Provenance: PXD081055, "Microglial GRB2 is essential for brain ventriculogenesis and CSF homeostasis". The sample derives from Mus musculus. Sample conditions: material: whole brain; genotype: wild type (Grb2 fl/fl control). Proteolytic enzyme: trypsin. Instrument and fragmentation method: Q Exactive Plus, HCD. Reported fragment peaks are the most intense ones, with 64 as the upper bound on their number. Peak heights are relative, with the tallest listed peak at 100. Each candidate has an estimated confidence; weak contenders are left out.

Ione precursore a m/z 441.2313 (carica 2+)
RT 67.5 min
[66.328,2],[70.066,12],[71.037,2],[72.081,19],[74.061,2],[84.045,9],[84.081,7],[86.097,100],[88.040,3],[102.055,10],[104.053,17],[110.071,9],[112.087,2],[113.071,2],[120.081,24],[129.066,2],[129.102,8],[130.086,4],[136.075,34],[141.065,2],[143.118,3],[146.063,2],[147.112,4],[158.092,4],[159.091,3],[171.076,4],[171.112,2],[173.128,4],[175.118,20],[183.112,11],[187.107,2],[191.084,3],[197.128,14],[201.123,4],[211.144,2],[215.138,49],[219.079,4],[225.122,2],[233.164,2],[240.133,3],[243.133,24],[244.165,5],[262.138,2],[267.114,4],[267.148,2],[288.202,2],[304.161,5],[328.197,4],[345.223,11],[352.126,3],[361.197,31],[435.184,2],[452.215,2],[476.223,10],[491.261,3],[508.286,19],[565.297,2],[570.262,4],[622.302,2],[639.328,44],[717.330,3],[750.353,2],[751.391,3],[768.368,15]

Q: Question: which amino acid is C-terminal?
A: Arginine (R)

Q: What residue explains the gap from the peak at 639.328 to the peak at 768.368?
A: The interval measures 129.040 and matches glutamate (E), residue mass 129.043.

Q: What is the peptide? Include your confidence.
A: LEMYGIR
Posterior probability: 99%
Also possible: none close

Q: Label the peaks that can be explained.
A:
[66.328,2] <?>,[70.066,12] <?>,[71.037,2] <?>,[72.081,19] <?>,[74.061,2] <?>,[84.045,9] <imm(E-H2O)>,[84.081,7] <?>,[86.097,100] <imm(L/I)>,[88.040,3] <?>,[102.055,10] <imm(E)>,[104.053,17] <imm(M)>,[110.071,9] <?>,[112.087,2] <imm(R-NH3)>,[113.071,2] <?>,[120.081,24] <?>,[129.066,2] <?>,[129.102,8] <?>,[130.086,4] <?>,[136.075,34] <imm(Y)>,[141.065,2] <?>,[143.118,3] <GI-CO internal>,[146.063,2] <?>,[147.112,4] <?>,[158.092,4] <y1-NH3>,[159.091,3] <?>,[171.076,4] <?>,[171.112,2] <GI internal>,[173.128,4] <?>,[175.118,20] <y1>,[183.112,11] <?>,[187.107,2] <?>,[191.084,3] <?>,[197.128,14] <?>,[201.123,4] <?>,[211.144,2] <?>,[215.138,49] <a2>,[219.079,4] <?>,[225.122,2] <b2-H2O>,[233.164,2] <?>,[240.133,3] <?>,[243.133,24] <b2>,[244.165,5] <?>,[262.138,2] <?>,[267.114,4] <?>,[267.148,2] <?>,[288.202,2] <y2>,[304.161,5] <?>,[328.197,4] <y3-NH3>,[345.223,11] <y3>,[352.126,3] <?>,[361.197,31] <?>,[435.184,2] <?>,[452.215,2] <?>,[476.223,10] <?>,[491.261,3] <y4-NH3>,[508.286,19] <y4>,[565.297,2] <?>,[570.262,4] <?>,[622.302,2] <y5-NH3>,[639.328,44] <y5>,[717.330,3] <?>,[750.353,2] <y6-H2O>,[751.391,3] <?>,[768.368,15] <y6>